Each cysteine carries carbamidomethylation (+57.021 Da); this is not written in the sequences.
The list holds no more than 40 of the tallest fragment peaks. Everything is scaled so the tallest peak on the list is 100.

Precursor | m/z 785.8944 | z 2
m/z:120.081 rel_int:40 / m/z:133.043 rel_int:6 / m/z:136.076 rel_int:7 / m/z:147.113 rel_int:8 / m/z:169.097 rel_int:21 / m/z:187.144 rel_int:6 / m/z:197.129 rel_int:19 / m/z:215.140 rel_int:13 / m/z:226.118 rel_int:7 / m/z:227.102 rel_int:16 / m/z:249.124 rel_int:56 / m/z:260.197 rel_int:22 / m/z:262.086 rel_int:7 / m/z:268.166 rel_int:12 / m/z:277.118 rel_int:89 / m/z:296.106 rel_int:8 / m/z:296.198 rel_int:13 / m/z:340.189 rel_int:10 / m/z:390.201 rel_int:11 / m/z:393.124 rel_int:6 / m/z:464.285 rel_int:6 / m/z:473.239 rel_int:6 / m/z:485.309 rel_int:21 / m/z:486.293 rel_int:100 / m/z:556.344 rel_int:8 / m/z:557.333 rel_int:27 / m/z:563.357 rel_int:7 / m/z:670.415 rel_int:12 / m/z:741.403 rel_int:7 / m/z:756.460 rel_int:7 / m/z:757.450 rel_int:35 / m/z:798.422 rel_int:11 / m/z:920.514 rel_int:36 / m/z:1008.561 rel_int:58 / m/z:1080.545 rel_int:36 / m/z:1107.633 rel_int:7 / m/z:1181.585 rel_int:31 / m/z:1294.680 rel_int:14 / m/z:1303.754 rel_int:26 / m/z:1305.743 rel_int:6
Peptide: FELTCYSLAPQ[+0.9840]IK (95%)
Molecular formula: C72H111N15O22S
Mass error: -0.4 ppm
Explained intensity: 75%
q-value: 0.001
Protein match: Argininosuccinate synthase (Ass1, P16460)
Species: Mus musculus
Observed mass: 1569.774 Da
Stretches of unproven order: F1-E2, P10-Q11
Assigned peaks: 486.29 [y4], 277.12 [b2], 249.12 [a2], 120.08 [immonium F], 920.51 [y8], 1080.55 [y9], 757.45 [y7], 1181.59 [y10], 557.33 [y5], 260.20 [y2], 169.10 [int(AP)], 197.13 [int(LT-H2O)], 227.10 [int(PQ[+0.9840])], 1294.68 [y11], 215.14 [int(LT)], 670.42 [y6], 390.20 [b3], 340.19 [int(PQ[+0.9840]I)], 147.11 [y1], 136.08 [immonium Y], 262.09 [int(TC)], 473.24 [b4-H2O], 133.04 [immonium C(cam)], 187.14 [int(LT-CO)]

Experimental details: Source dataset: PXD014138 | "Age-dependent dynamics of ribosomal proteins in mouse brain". The origin of the sample is Mus musculus. The study examines how ribosomal protein composition changes with age in mouse brain tissues (cerebellum, hippocampus, cortex) compared with liver. Monosomes and polysomes were isolated at juvenile, young adult and mature adult ages and their proteins quantified by LC-MS/MS. Only one run is present, which appears to be a spectral library acquisition. Enzyme used for proteolysis: trypsin. The experiment used Orbitrap Fusion as its mass spectrometer.